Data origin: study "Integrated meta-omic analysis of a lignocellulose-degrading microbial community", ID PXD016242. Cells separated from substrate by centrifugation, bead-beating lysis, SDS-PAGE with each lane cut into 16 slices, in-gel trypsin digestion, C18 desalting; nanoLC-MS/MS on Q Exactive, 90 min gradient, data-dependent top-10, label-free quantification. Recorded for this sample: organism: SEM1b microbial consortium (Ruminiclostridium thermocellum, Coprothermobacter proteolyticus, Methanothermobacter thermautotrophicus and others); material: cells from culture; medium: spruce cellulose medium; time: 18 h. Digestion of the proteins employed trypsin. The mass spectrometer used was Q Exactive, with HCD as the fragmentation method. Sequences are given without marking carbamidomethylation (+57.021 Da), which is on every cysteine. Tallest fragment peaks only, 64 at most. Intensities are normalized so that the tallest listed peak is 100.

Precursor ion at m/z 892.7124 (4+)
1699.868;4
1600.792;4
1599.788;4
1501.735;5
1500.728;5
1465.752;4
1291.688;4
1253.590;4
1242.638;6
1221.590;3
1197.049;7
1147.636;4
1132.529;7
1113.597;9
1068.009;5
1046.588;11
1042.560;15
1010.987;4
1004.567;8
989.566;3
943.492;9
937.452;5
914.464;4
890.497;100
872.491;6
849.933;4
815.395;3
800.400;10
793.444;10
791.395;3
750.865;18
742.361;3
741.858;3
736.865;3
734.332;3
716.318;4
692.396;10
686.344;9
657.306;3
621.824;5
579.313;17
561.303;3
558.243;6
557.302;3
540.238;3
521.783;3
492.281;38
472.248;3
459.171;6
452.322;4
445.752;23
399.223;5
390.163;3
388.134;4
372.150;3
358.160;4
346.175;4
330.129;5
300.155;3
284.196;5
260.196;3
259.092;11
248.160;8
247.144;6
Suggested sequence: KPLLGDM(+15.99)TAVAEEEVVFVSASSGSTGVPTLSPFTK, 99%
Error: +3.9 ppm
Bonds covered: 20 of 34
Source protein: Phenylacetate--CoA ligase (Cthe_2792, A3DJ62)
Location: 79-113
Taxon: Acetivibrio thermocellus
Neutral mass: 3566.820 Da
Stretches of unproven order: K1-L4, G5-A9, F17-A20, G23-S24, P32-F33, T34-K35
Ion assignments: 247.144 internal VF, 248.160 y2, 259.092 internal EE, 284.196 internal LLG, 300.155 internal VAE, 330.129 internal AEE, 346.175 internal PFT, 358.160 internal EEV, 388.134 internal EEE, 399.223 internal LLGD, 445.752 y8^2, 452.322 b4, 459.171 internal AEEE, 472.248 b9^2, 492.281 y4, 521.783 b10^2, 557.302 b11^2, 561.303 y5-H2O, 579.313 y5, 621.824 b12^2, 686.344 b13^2, 692.396 y6, 741.858 b14-H2O^2, 742.361 b14-H2O^2 13C, 750.865 b14^2, 791.395 b15-H2O^2, 793.444 y7, 800.400 b15^2, 849.933 b16^2, 872.491 y8-H2O, 890.497 y8, 914.464 b17-H2O^2, 943.492 b9, 989.566 y9, 1042.560 b10, 1046.588 y10, 1113.597 b11, 1147.636 y11, 1242.638 b12, 1291.688 y13, 1465.752 y15, 1500.728 b14, 1501.735 b14 13C, 1599.788 b15, 1600.792 b15 13C